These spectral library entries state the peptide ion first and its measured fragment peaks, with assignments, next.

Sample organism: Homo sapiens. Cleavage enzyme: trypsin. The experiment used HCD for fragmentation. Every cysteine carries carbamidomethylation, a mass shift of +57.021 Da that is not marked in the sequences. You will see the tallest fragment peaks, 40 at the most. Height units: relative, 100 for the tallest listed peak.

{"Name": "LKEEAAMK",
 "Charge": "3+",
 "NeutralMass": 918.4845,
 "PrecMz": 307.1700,
 "data": [[102.0555, 13, "E immonium"], [104.0533, 17, "M immonium"], [110.0716, 15], [120.0810, 47], [127.0867, 10], [129.0661, 6], [129.1024, 100, "y1-H2O+"], [130.0864, 46, "y1-NH3+"], [136.0758, 28], [137.1166, 11], [147.1128, 77, "y1+"], [155.1282, 8], [175.0883, 8], [175.1196, 7], [199.1808, 8], [240.1336, 9], [242.1862, 7, "b2+"], [247.1107, 6], [251.1755, 7], [260.1431, 6, "y2-H2O+"], [263.1557, 7], [265.0085, 18], [272.1600, 7], [278.1535, 41, "y2+"], [312.1194, 6], [349.1912, 35, "y3+"], [359.1932, 7], [372.1896, 6], [395.1950, 26, "y7-NH3++"], [401.2247, 9], [403.7076, 28, "y7++"], [415.1779, 6], [420.2281, 15, "y4+"], [465.2255, 15], [503.2826, 13], [512.2359, 6], [529.2617, 6], [549.2709, 8, "y5+"], [660.3026, 9, "y6-H2O+"], [678.3126, 20, "y6+"]]}
Certainty: very high